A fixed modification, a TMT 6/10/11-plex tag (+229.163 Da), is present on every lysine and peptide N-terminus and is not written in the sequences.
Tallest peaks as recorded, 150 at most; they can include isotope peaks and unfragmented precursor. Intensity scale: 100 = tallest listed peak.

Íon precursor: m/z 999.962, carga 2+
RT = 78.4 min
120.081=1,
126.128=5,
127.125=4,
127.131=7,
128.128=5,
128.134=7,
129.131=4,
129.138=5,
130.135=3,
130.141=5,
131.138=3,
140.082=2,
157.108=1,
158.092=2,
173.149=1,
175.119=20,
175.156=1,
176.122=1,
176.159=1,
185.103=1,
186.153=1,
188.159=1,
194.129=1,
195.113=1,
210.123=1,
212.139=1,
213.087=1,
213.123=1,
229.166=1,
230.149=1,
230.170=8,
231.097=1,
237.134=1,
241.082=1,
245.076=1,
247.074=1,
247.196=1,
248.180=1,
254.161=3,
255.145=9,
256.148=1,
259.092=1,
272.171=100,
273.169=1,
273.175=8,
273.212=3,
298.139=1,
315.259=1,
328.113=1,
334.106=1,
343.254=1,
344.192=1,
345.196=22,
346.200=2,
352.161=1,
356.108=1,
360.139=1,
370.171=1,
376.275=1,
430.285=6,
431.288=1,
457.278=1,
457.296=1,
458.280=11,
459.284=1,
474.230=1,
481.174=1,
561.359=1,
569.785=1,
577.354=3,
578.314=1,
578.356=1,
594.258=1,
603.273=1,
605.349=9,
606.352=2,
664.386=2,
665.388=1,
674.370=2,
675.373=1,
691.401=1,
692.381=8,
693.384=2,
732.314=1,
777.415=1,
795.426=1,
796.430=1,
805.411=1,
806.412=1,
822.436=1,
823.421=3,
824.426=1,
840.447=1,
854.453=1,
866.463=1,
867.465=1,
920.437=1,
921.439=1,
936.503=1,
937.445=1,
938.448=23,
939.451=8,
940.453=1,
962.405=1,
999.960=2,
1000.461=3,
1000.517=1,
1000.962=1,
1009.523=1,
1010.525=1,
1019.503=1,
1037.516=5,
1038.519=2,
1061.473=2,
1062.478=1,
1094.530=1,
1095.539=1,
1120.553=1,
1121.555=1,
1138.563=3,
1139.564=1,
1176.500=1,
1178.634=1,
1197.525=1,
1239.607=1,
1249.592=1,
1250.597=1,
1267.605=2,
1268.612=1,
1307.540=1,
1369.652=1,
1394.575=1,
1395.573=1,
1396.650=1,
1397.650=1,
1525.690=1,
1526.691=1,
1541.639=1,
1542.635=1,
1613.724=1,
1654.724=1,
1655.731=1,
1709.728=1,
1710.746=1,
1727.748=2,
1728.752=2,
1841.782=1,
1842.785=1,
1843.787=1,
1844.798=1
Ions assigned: 175.119 = y1, 272.171 = y2, 474.230 = y4, 603.273 = y5, 732.314 = y6, 962.405 = y8, 1061.473 = y9, 1176.500 = y10, 1307.540 = y11, 1394.575 = y12, 1541.639 = y13, 1654.724 = y14, 345.196 = b1, 458.280 = b2, 605.349 = b3, 692.381 = b4, 823.421 = b5, 938.448 = b6, 1037.516 = b7, 1138.563 = b8, 1267.605 = b9, 1396.650 = b10, 1525.690 = b11, 1727.748 = b13, 157.108 = y1-H2O, 158.092 = y1-NH3, 254.161 = y2-H2O, 255.145 = y2-NH3, 370.171 = y3-NH3, 674.370 = b4-H2O, 805.411 = b5-H2O, 920.437 = b6-H2O, 1019.503 = b7-H2O, 1120.553 = b8-H2O, 1249.592 = b9-H2O, 1709.728 = b13-H2O, 430.285 = a2, 577.354 = a3, 664.386 = a4, 795.426 = a5, 1009.523 = a7, 1239.607 = a9, 999.960 = precursor^2+, 213.087 = DP internal, 231.097 = TE internal, 241.082 = EE-H2O internal, 247.074 = MD internal, 259.092 = EE internal, 334.106 = SMD internal, 360.139 = TEE internal, 481.174 = FSMD internal, 120.081 = immonium F, 230.170 = tag ion, 126.128 = reporter ion, 127.125 = reporter ion, 127.131 = reporter ion, 128.128 = reporter ion, 128.134 = reporter ion, 129.131 = reporter ion, 129.138 = reporter ion, 130.135 = reporter ion, 130.141 = reporter ion, 131.138 = reporter ion, 176.122 = y1 isotope, 256.148 = y2-NH3 isotope, 273.175 = y2 isotope, 346.200 = b1 isotope, 431.288 = a2 isotope, 459.284 = b2 isotope, 578.356 = a3 isotope, 606.352 = b3 isotope, 665.388 = a4 isotope, 675.373 = b4-H2O isotope, 693.384 = b4 isotope, 796.430 = a5 isotope, 806.412 = b5-H2O isotope, 824.426 = b5 isotope, 921.439 = b6-H2O isotope, 939.451 = b6 isotope, 940.453 = b6 2nd isotope, 1000.461 = precursor^2+ isotope, 1000.962 = precursor^2+ 2nd isotope, 1010.525 = a7 isotope, 1038.519 = b7 isotope, 1062.478 = y9 isotope, 1121.555 = b8-H2O isotope, 1139.564 = b8 isotope, 1250.597 = b9-H2O isotope, 1268.612 = b9 isotope, 1395.573 = y12 isotope, 1397.650 = b10 isotope, 1526.691 = b11 isotope, 1542.635 = y13 isotope, 1655.731 = y14 isotope, 1710.746 = b13-H2O isotope, 1728.752 = b13 isotope
Candidates: {"DIFSMDVTEEESDPR": "99%"}
Elemental formula: C81[13C]4H132N19[15N]O33S | Monoisotopic mass: 1997.9091 Da | Share of listed intensity explained: 91% | Cleavages seen: 13 of 14 | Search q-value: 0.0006 | Precursor neutral mass: 1997.909 Da | Order taken from the database: S12-D13
Likely interfering peptide: GQYLMPNIGYGSNK [z=2] - 376.275 = y1, 578.314 = b3, 691.401 = b4, 822.436 = b5, 854.453 = y6, 1178.634 = y9

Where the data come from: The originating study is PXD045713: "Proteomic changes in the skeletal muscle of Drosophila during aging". The sample was taken from Drosophila melanogaster. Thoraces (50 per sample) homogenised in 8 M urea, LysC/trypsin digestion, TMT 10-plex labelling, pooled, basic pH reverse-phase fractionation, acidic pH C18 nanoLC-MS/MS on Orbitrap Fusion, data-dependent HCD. Conditions of this sample: run type: fraction series; strain: w1118; material: thorax (skeletal muscle), male; mixed conditions: age 1 week and 8 weeks; fraction: 7. The digesting enzyme was trypsin. Instrument = Orbitrap Fusion; fragmentation = HCD.